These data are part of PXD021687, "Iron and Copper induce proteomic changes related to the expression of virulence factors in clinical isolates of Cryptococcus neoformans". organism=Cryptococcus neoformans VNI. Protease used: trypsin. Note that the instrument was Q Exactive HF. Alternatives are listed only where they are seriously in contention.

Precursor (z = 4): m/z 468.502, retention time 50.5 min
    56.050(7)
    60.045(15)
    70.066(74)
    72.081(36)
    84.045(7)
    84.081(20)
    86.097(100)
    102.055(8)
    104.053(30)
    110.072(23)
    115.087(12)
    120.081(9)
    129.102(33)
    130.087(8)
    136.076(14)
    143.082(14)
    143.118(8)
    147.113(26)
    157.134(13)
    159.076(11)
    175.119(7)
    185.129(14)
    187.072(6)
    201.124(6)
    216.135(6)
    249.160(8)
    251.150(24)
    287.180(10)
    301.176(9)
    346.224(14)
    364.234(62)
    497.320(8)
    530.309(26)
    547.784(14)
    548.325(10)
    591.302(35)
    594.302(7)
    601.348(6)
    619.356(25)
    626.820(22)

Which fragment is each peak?
* 147.113 = y1 +K
* 594.302 = y4 +FYH
* 547.784 = y9²⁺
* 591.302 = y10²⁺ +S
* 626.820 = y11²⁺ +A
* 251.150 = b2 +HL
* 364.234 = b3 +I
* 619.356 = b6 +PSA
* 129.102 = y1-H2O
* 130.087 = y1-NH3
* 346.224 = b3-H2O
* 530.309 = b5-H2O
* 601.348 = b6-H2O
* 301.176 = b6-H2O²⁺
* 115.087 = int. AA-CO
* 143.082 = int. AA
* 159.076 = int. SA
* 187.072 = int. GE
* 216.135 = int. SK
* 60.045 = imm S
* 70.066 = imm P
* 72.081 = imm V
* 84.045 = imm E-H2O
* 84.081 = imm K-NH3
* 86.097 = imm L/I
* 102.055 = imm E
* 110.072 = imm H
* 120.081 = imm F
* 136.076 = imm Y

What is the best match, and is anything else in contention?
#1 HLIPSAASGESKVFYHK | 0.99